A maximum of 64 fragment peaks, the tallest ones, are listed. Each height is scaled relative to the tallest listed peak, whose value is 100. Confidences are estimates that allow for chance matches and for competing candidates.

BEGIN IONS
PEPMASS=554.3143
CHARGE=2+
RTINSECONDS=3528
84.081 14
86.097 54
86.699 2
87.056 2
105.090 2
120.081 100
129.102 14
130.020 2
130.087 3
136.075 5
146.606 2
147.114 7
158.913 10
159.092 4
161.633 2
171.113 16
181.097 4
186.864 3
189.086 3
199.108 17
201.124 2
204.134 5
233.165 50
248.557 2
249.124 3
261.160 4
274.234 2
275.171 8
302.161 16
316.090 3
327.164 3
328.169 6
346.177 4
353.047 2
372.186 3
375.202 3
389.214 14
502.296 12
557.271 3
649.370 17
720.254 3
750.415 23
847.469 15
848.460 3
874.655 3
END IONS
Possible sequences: {"FLPTFLNAGK": "99%"}
PTMs: none | Elemental formula: C54H82N12O13 | Monoisotopic mass: 1106.6124 Da | Explained intensity: 82% | Species: Arabidopsis thaliana | Precursor neutral mass: 1106.614 Da | Peptide ends: one end was not made by the enzyme
Annotated peaks: 84.081 = imm(K-17); 86.097 = imm(L/I); 87.056 = imm(N); 120.081 = imm(F); 129.102 = y1-18; 130.087 = y1-17; 147.114 = y1; 171.113 = internal PT-28; 181.097 = internal PT-18; 199.108 = internal PT; 204.134 = y2; 233.165 = a2; 249.124 = internal TF; 261.160 = b2; 275.171 = y3; 346.177 = internal PTF; 372.186 = y4-17; 375.202 = internal FLN; 389.214 = y4; 502.296 = y5; 649.370 = y6; 750.415 = y7; 847.469 = y8

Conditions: Biological source: Arabidopsis thaliana. Conditions of this sample: strain: Col-0; genotype: wild type; extract: heat-stable protein fraction. Digested with trypsin. Precursors were fragmented using HCD; instrument: Q Exactive HF.